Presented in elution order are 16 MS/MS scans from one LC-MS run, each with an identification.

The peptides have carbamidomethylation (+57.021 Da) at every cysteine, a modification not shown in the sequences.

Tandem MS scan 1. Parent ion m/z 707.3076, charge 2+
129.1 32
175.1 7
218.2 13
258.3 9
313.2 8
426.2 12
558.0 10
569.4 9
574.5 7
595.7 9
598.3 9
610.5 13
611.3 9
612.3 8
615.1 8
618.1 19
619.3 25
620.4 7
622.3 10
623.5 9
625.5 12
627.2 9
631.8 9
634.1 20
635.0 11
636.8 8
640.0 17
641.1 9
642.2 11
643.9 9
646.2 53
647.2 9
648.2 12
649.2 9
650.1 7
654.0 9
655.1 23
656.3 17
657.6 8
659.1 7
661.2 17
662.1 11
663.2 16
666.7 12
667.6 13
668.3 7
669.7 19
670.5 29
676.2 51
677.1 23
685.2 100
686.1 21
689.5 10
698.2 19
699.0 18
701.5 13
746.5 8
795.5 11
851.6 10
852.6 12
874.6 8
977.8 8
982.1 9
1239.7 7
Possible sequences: {"VAEHEGGDPSEMR": 0.90}
Modified residues: none
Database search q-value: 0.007
Stretches of unproven order: V1-A2, H4-D8, P9-M12
Peaks accounted for: y(1) 175.1 | y(5) 619.3 | y(10)++ 558.0 | y(11)++ 622.3 | b(8) 795.5 | b(12) 1239.7 | prec-H2O++ 698.2 | y(5) iso1 620.4

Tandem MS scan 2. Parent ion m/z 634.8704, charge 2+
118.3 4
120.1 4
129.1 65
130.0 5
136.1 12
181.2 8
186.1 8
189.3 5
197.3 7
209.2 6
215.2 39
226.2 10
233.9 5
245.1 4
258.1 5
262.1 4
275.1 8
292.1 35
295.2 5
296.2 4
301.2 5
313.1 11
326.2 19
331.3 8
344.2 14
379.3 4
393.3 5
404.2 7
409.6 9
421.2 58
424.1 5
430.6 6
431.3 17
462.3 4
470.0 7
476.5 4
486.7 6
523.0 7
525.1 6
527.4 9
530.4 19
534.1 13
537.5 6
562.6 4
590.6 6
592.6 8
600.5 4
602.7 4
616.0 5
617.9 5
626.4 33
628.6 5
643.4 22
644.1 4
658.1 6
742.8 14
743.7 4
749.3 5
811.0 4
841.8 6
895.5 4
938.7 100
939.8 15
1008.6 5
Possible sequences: {"SDKPVVLVGAQR": 0.99}
Modified residues: none
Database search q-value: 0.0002
Stretches of unproven order: S1-D2, A10-R12
Peaks accounted for: y(4) 431.3 | y(5) 530.4 | y(6) 643.4 | y(8)++ 421.2 | y(9) 938.7 | y(10)++ 534.1 | b(3) 331.3 | b(5) 527.4 | b(9) 895.5 | b(3)-H2O 313.1 | y(9) iso1 939.8

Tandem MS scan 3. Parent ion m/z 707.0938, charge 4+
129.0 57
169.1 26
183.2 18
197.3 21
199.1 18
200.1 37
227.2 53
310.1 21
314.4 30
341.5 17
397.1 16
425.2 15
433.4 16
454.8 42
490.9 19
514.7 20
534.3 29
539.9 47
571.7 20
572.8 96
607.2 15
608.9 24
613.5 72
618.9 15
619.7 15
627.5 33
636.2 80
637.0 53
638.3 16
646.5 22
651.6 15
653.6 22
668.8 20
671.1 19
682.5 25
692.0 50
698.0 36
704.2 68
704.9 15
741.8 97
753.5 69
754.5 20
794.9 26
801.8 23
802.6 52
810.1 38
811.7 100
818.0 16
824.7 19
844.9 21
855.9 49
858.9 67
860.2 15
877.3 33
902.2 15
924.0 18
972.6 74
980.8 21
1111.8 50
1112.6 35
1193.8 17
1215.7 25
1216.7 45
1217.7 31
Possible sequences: {"ERPDIAAPEMPPDPPRESEKQPGGQP": 0.90}
Modified residues: none
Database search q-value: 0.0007
Stretches of unproven order: E1-A6, P8-E9, P12-D13, P14-P26
Peaks accounted for: y(13)++ 704.2 | y(15)++ 810.1 | y(16)++ 858.9 | y(16)+++ 572.8 | y(17)++ 924.0 | y(19)+++ 692.0 | b(6) 682.5 | b(7) 753.5 | b(7) iso1 754.5

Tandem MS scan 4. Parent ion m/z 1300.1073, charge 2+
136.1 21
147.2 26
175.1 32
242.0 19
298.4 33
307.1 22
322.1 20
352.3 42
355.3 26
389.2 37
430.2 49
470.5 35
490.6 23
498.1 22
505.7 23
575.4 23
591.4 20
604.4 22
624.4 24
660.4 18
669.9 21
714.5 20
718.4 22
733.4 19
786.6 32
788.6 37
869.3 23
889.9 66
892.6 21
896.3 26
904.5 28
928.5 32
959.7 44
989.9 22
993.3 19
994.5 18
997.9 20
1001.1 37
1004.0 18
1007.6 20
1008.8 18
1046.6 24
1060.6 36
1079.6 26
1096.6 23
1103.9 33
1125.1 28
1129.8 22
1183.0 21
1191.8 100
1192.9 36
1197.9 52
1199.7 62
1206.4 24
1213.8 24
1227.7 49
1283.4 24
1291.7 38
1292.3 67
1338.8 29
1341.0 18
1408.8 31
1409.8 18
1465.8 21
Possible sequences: {"GMYIQGEDIAQSDPDTHHVTSGLK": 0.90}
Modified residues: none
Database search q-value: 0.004
Stretches of unproven order: G1-M2, I4-Q5, G6-I9, A10-D13, P14-H18, T20-L23
Peaks accounted for: y(1) 147.2 | y(5) 505.7 | y(6) 604.4 | y(11) 1191.8 | y(19)++ 1004.0 | y(22)++ 1206.4 | b(3) 352.3 | b(9) 1007.6 | b(13) 1408.8 | b(5)-H2O 575.4 | b(10)-H2O 1060.6 | immonium Y 136.1 | y(11) iso1 1192.9 | b(13) iso1 1409.8

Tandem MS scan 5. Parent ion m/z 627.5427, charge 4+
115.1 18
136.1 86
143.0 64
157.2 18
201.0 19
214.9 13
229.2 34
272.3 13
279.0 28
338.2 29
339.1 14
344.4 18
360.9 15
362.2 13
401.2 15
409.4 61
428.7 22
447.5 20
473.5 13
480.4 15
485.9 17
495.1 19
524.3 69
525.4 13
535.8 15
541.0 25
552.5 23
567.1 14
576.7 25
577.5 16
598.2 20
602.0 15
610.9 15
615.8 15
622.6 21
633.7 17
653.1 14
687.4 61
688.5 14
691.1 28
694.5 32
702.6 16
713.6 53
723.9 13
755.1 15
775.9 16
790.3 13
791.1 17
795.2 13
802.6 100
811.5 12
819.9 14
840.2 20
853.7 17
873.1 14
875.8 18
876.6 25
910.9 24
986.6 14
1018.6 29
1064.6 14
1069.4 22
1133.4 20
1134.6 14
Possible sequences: {"AAVEAEDTHAHIPTYVDYDAYR": 0.99}
Modified residues: none
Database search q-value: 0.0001
Stretches of unproven order: A5-H11, I12-T14, Y15-V16, Y21-R22
Peaks accounted for: y(2) 338.2 | y(3) 409.4 | y(4) 524.3 | y(5) 687.4 | y(6) 802.6 | y(8) 1064.6 | y(18)++ 1069.4 | y(19)++ 1133.4 | b(2) 143.0 | b(11)++ 567.1 | b(16)++ 853.7 | b(17)++ 910.9 | y(1)-H2O 157.2 | b(15)-H2O++ 795.2 | a(2) 115.1 | immonium Y 136.1 | y(4) iso1 525.4

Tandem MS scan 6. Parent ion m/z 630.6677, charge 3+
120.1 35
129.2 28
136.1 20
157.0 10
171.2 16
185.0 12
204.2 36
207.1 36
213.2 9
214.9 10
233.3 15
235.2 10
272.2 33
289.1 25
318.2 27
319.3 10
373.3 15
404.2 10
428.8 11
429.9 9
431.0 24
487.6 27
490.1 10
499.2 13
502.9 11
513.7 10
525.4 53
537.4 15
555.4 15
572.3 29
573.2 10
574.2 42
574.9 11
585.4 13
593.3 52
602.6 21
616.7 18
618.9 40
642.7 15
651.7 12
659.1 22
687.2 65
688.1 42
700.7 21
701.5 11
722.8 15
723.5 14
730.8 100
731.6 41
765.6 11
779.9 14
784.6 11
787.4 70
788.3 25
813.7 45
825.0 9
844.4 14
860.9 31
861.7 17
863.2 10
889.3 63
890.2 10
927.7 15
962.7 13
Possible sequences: {"IGFLSHADRFSAAIAEGK": 0.99}
Modified residues: none
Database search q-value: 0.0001
Stretches of unproven order: S5-D8, R9-A12, A13-I14, A15-E16, G17-K18
Peaks accounted for: y(2) 204.2 | y(4) 404.2 | y(10)++ 525.4 | y(14)++ 730.8 | y(15)++ 787.4 | y(16)++ 860.9 | y(17)++ 889.3 | y(17)+++ 593.3 | b(2) 171.2 | b(3) 318.2 | b(4) 431.0 | b(12)++ 651.7 | b(9)++ or y(5)-H2O 499.2 | b(13)++ or y(13)++ 687.2 | immonium F 120.1

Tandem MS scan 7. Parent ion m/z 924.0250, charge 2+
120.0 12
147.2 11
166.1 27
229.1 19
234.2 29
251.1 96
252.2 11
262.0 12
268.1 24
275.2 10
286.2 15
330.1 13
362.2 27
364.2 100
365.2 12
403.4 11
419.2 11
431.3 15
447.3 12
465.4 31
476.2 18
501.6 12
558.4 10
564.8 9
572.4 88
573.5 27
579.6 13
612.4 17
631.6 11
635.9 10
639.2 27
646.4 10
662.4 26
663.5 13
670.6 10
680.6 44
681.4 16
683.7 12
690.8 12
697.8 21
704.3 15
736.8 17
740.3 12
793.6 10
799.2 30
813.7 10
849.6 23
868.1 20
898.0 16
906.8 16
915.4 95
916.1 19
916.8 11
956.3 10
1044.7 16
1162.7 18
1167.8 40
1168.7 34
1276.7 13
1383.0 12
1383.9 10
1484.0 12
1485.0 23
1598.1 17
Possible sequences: {"IHITGGTPLNGTIPISGAK": 0.99}
Modified residues: none
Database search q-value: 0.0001
Stretches of unproven order: I1-H2, P8-T12, P14-I15, G17-A18
Peaks accounted for: y(1) 147.2 | y(3) 275.2 | y(4) 362.2 | y(6) 572.4 | y(12) 1167.8 | y(15) 1383.0 | y(16) 1484.0 | y(17)++ 799.2 | b(2) 251.1 | b(3) 364.2 | b(4) 465.4 | b(6) 579.6 | b(7) 680.6 | b(12) 1162.7 | b(4)-H2O 447.3 | b(7)-H2O 662.4 | b(11)-NH3 1044.7 | prec-H2O++ 915.4 | b(3) iso1 365.2 | y(6) iso1 573.5 | b(7)-H2O iso1 663.5 | b(7) iso1 681.4 | y(12) iso1 1168.7 | y(15) iso1 1383.9

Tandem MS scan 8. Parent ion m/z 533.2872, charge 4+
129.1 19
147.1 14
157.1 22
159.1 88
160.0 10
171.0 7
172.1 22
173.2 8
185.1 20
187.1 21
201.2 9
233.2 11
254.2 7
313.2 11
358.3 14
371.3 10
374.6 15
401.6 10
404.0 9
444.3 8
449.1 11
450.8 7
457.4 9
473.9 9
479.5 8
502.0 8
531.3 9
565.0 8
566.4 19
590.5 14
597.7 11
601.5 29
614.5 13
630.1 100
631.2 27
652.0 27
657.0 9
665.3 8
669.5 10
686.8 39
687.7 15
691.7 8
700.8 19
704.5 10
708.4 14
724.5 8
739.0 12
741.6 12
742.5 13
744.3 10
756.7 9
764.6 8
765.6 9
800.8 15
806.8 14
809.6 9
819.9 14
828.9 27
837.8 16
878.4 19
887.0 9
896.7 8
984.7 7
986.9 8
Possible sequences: {"SVGNVGSGTLGAALDRWDVKK": 0.99}
Modified residues: none
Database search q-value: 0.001
Stretches of unproven order: S1-N4, G6-S7, G8-T9, L10-G11, A12-L14, D15-D18, V19-K20
Peaks accounted for: y(1) 147.1 | y(3) 374.6 | y(7)++ 473.9 | y(10)+++ 401.6 | y(12)++ 686.8 | y(14)++ 765.6 | y(16)++ 837.8 | y(17)++ 887.0 | b(4) 358.3 | b(5) 457.4 | b(9)-H2O 741.6 | b(9)-NH3 742.5 | y(10)++ or b(7) 601.5 | y(11)++ or y(18)+++ 630.1 | immonium W 159.1

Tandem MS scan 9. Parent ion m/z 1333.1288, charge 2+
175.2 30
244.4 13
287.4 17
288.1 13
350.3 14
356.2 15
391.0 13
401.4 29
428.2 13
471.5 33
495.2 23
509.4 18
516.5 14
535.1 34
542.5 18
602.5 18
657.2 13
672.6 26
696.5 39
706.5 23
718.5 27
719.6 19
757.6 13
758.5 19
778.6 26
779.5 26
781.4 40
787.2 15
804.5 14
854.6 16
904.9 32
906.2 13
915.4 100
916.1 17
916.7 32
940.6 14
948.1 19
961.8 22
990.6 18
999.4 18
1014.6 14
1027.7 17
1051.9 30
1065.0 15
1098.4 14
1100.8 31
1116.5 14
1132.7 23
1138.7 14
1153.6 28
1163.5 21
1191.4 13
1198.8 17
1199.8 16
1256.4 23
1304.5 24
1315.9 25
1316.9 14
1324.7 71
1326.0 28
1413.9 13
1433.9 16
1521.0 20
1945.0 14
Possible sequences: {"GVNYSISSACATSNHCIGNAAEIIR": 0.90}
Modified residues: only the fixed ones
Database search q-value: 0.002
Stretches of unproven order: G1-S7, S8-A11, T12-G18, A20-E22
Peaks accounted for: y(1) 175.2 | y(2) 288.1 | y(3) 401.4 | y(6) 672.6 | y(14)++ 778.6 | y(18) 1945.0 | b(18)++ 940.6 | y(10) or y(21)++ 1116.5

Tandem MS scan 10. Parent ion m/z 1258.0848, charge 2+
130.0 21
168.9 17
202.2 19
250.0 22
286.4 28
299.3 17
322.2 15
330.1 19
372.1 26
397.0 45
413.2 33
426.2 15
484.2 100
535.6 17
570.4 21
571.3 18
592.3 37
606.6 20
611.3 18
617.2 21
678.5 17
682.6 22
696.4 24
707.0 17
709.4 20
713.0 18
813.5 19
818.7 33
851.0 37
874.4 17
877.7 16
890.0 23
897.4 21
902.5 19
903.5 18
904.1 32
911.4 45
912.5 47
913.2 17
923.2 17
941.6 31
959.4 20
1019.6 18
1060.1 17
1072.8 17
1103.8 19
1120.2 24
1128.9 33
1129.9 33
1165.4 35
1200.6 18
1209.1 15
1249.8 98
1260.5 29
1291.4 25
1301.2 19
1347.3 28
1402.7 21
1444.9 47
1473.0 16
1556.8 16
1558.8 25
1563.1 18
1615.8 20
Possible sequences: {"VCHSPTGYGLMSTLGTSAGTQDFK": 0.90}
Modified residues: only the fixed ones
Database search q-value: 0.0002
Stretches of unproven order: V1-C2, P5-Y8, L10-T13, L14-A18, G19-K24
Peaks accounted for: y(15) 1556.8 | y(21)++ 1060.1 | y(22)++ 1128.9 | b(3) 397.0 | b(4) 484.2 | b(8) 902.5 | b(9) 959.4 | b(13)++ 696.4 | b(18)++ 911.4 | b(9)-H2O 941.6 | a(8) 874.4

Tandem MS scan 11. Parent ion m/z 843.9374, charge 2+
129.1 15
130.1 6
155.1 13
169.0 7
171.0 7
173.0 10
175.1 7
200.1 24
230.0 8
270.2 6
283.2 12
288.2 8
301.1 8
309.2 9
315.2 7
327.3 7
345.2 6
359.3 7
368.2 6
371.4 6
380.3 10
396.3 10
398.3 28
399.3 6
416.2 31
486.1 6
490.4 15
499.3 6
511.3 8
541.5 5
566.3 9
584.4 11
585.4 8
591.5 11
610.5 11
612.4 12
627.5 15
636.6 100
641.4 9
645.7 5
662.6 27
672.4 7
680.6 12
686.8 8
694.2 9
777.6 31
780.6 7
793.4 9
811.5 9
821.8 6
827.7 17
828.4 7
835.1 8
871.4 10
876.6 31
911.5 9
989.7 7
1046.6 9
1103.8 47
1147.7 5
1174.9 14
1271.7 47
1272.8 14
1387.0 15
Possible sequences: {"GAATDPAGGLVDATTLTR": 0.99}
Modified residues: none
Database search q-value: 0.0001
Stretches of unproven order: G1-A2, T15-T17
Peaks accounted for: y(1) 175.1 | y(4) 490.4 | y(5) 591.5 | y(6) 662.6 | y(7) 777.6 | y(8) 876.6 | y(9) 989.7 | y(10) 1046.6 | y(11) 1103.8 | y(12) 1174.9 | y(13) 1271.7 | y(13)++ 636.6 | y(14) 1387.0 | y(14)++ 694.2 | b(2) 129.1 | b(3) 200.1 | b(4) 301.1 | b(5) 416.2 | b(7) 584.4 | b(8) 641.4 | b(10) 811.5 | y(3)-H2O 371.4 | y(13)-H2O++ 627.5 | b(4)-H2O 283.2 | b(5)-H2O 398.3 | b(7)-H2O 566.3 | b(10)-H2O 793.4 | prec-H2O++ 835.1 | b(5)-H2O iso1 399.3 | y(13) iso1 1272.8

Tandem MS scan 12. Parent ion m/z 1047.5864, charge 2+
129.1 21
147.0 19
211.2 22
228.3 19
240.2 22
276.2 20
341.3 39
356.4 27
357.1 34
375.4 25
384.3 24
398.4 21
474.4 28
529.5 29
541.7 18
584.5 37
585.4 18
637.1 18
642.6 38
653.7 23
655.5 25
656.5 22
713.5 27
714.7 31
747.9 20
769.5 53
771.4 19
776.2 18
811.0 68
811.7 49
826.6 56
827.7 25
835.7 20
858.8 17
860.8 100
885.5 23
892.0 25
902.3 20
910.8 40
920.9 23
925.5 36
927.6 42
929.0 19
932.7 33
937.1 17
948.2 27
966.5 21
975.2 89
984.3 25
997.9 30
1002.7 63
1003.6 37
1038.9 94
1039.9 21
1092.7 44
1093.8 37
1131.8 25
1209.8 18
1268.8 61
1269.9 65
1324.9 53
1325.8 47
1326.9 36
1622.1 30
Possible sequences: {"KALSELAIHEPAAFAAVVEK": 0.99}
Modified residues: none
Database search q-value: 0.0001
Stretches of unproven order: K1-A2, L3-E5, P11-A16, E19-K20
Peaks accounted for: y(2) 276.2 | y(3) 375.4 | y(4) 474.4 | y(10) 1002.7 | y(11) 1131.8 | y(12) 1268.8 | y(18)++ 948.2 | b(5) 529.5 | b(6) 642.6 | b(7) 713.5 | b(8) 826.6 | b(10) 1092.7 | b(17)++ 860.8 | prec-H2O++ 1038.9 | b(8) iso1 827.7 | y(10) iso1 1003.6 | b(10) iso1 1093.8

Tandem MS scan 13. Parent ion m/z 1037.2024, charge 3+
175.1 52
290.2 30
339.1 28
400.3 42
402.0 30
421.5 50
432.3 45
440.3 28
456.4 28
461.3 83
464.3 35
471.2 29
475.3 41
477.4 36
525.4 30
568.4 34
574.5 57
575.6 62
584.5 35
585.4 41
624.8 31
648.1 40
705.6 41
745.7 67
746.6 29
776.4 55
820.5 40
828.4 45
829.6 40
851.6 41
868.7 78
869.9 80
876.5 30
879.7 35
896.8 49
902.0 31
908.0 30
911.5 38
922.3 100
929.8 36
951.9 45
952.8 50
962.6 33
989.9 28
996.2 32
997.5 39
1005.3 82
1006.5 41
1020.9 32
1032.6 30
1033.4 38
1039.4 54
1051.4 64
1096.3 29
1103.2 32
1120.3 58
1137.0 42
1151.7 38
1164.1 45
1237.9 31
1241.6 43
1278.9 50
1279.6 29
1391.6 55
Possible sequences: {"HGLIGTGSSAAAQPLSSQQLSELSSQLSQAR": 0.90}
Modified residues: none
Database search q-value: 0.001
Stretches of unproven order: H1-I4, G5-G7, S8-A11, A12-Q13, P14-Q19, L20-E22, S24-Q26, S28-A30
Peaks accounted for: y(1) 175.1 | y(4) 461.3 | y(5) 574.5 | y(8) 876.5 | y(9) 989.9 | y(24)++ 1237.9 | b(4) 421.5 | b(11) 952.8 | b(13) 1151.7 | b(19)++ 896.8

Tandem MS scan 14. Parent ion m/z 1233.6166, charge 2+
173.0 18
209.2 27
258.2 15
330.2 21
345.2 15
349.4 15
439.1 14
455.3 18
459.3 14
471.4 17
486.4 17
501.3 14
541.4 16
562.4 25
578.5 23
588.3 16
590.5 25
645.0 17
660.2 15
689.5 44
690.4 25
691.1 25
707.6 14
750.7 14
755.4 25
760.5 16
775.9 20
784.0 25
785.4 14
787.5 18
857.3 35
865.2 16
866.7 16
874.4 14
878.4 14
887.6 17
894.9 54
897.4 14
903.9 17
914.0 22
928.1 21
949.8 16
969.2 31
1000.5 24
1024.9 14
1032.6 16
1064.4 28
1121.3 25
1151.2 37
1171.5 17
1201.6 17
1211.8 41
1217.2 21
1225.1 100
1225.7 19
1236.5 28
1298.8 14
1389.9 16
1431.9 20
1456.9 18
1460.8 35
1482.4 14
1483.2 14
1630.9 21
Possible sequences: {"HAGGPWETGLAETQQTLVMNGLR": 0.99}
Modified residues: none
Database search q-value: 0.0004
Stretches of unproven order: H1-A2, G3-E7, E12-L17, G21-R23
Peaks accounted for: y(3) 345.2 | y(4) 459.3 | y(5) 590.5 | y(6) 689.5 | y(12) 1389.9 | y(13) 1460.8 | y(14)++ 787.5 | y(15) 1630.9 | y(16)++ 866.7 | b(2) 209.2 | b(6)-H2O 588.3 | y(6) iso1 690.4

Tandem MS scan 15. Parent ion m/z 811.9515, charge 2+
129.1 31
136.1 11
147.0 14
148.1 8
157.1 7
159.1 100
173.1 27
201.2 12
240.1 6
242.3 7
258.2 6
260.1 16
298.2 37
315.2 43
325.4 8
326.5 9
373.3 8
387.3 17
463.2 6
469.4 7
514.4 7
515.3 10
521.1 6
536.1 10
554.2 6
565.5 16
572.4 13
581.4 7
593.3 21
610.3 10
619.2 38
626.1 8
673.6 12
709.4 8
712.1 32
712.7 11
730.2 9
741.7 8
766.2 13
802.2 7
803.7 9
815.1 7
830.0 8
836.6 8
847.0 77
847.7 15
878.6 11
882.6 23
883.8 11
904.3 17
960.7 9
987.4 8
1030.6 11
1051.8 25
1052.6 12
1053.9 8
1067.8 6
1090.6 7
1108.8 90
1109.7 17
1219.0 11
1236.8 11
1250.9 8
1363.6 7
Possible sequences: {"SLWKGPFVDGYLLK": 0.99}
Modified residues: none
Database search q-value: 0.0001
Stretches of unproven order: S1-L2, P6-D9, G10-Y11
Peaks accounted for: y(1) 147.0 | y(2) 260.1 | y(3) 373.3 | y(5) 593.3 | y(9) 1051.8 | y(10) 1108.8 | y(11) 1236.8 | y(11)++ 619.2 | y(12)++ 712.1 | b(2) 201.2 | b(3) 387.3 | b(4) 515.3 | b(5) 572.4 | b(9) 1030.6 | b(11) 1250.9 | b(11)++ 626.1 | b(12) 1363.6 | y(1)-H2O 129.1 | y(2)-H2O 242.3 | y(10)-H2O 1090.6 | a(2) 173.1 | immonium Y 136.1 | immonium W 159.1 | y(9) iso1 1052.6 | y(10) iso1 1109.7

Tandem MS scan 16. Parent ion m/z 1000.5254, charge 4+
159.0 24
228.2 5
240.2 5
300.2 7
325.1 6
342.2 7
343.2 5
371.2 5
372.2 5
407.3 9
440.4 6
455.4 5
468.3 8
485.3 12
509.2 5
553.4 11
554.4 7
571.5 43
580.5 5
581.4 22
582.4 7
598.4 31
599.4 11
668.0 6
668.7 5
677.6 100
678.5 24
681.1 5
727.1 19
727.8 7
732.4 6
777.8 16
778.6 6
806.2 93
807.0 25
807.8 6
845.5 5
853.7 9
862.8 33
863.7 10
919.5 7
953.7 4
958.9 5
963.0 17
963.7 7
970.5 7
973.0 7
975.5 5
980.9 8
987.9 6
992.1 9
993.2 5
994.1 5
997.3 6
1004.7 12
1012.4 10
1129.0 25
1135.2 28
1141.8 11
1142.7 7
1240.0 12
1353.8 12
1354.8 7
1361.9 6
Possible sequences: {"LDAANLPPLVSWGTSPEDIVSILGTVPDPAQIADENKR": 0.90}
Modified residues: none
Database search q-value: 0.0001
Stretches of unproven order: L1-A3, P7-V10, S11-W12, G13-I19, V20-I22, P27-D28, P29-Q31, A33-R38
Peaks accounted for: y(6) 732.4 | y(7) 845.5 | y(10) 1141.8 | y(10)++ 571.5 | y(12) 1353.8 | y(12)++ 677.6 | y(13)++ 727.1 | y(14)++ 777.8 | y(15)++ 806.2 | y(16)++ 862.8 | y(19)++ 1012.4 | y(26)++ 1361.9 | b(3) 300.2 | b(4) 371.2 | b(5) 485.3 | b(6) 598.4 | b(10) 1004.7 | b(5)-NH3 468.3 | b(6)-H2O 580.5 | b(6)-NH3 581.4 | b(6)-NH3 iso1 582.4 | b(6) iso1 599.4 | y(10) iso1 1142.7 | y(12) iso1 1354.8

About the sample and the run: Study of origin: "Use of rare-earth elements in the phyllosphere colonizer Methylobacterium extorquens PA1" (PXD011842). Derived from Methylorubrum extorquens PA1. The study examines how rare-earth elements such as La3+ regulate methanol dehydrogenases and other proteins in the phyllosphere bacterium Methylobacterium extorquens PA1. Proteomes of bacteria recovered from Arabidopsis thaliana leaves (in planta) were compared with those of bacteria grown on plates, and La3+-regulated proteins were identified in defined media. The sample: strain: PA1; material: bacterial cells. The digestion used trypsin. Instrument: Orbitrap Fusion; fragmentation: HCD. The fragment scans are low resolution (about ±0.5 m/z).